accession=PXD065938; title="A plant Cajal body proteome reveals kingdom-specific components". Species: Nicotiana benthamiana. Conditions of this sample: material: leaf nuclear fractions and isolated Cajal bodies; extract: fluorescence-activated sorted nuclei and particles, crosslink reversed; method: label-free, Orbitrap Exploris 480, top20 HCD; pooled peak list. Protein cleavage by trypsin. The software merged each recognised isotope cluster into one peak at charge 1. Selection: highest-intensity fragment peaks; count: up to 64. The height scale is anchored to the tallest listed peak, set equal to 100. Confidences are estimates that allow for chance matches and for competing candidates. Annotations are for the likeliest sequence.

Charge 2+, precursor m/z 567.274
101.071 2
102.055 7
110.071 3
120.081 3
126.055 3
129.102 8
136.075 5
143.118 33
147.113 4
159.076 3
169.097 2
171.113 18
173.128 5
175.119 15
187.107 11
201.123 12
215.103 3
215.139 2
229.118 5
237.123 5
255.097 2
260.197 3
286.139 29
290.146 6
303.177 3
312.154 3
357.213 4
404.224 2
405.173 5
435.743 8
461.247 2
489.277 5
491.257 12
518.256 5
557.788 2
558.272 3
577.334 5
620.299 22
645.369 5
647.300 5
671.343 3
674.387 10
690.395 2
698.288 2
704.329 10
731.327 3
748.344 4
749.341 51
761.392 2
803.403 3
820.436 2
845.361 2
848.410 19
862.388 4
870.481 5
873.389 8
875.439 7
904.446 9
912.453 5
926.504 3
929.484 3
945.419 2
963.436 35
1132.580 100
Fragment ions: 147.11 -> y1 +K, 848.41 -> y7, 963.44 -> y8 +D, 171.11 -> b2 +VA, 286.14 -> b3 +D, 873.39 -> b8, 129.10 -> y1-H2O, 945.42 -> y8-H2O, 143.12 -> a2, 558.27 -> p-H2O^2, 102.06 -> imm. E
Leading candidate: VADSKNEENK 0.98
Modifications: none; Share of listed intensity explained: 29%; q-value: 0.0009; Residues the ladder does not order: V1-A2, S4-E8